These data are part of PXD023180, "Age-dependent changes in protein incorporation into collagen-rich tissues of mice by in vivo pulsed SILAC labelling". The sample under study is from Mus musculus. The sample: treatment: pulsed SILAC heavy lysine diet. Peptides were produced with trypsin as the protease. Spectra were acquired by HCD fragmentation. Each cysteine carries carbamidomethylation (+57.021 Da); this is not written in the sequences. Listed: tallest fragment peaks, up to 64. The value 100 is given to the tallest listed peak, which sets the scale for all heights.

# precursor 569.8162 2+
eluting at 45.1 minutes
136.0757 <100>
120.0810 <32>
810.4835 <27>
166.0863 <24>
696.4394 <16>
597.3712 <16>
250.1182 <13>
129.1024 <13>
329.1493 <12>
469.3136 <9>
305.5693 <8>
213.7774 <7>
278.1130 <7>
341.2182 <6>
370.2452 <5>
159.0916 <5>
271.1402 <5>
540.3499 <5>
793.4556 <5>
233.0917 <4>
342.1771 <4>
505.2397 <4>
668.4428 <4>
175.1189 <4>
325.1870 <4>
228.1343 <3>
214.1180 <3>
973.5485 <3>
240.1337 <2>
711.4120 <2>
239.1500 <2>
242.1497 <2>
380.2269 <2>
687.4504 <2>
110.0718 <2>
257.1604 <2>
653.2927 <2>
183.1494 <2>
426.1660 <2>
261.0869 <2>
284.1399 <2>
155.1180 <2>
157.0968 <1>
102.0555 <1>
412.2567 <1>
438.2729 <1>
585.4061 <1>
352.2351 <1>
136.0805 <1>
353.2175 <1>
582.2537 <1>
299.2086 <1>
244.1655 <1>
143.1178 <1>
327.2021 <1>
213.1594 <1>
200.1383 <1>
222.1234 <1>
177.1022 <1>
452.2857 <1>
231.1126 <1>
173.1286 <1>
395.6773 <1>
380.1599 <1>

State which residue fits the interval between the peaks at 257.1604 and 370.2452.
gap=113.0848; residue=leucine or isoleucine (L/I); residue mass=113.0841

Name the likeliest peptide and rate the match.
KQLVAGVNYF
Est. probability: 99%

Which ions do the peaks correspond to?
120.0810 imm. F, 129.1024 int. GV-CO, 136.0757 imm. Y, 157.0968 int. GV, 166.0863 y1+, 213.1594 int. LV, 214.1180 int. VN, 228.1343 int. VAG, 239.1500 b2-H2O+, 240.1337 b2-NH3+, 242.1497 int. QL, 250.1182 int. NY-CO, 257.1604 b2+, 271.1402 int. GVN, 278.1130 int. NY, 327.2021 int. VAGV, 329.1493 y2+, 341.2182 int. QLV, 342.1771 int. AGVN, 352.2351 b3-H2O+, 353.2175 b3-NH3+, 370.2452 b3+, 412.2567 int. QLVA, 426.1660 y3-NH3+, 452.2857 b4-NH3+, 469.3136 b4+, 540.3499 b5+, 582.2537 y5-NH3+, 597.3712 b6+, 653.2927 y6-NH3+, 668.4428 a7+, 696.4394 b7+, 793.4556 b8-NH3+, 810.4835 b8+, 973.5485 b9+

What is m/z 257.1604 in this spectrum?
The peak at m/z 257.1604 is the ion b2+, which here means the first 2 residues (KQ), charge 1+.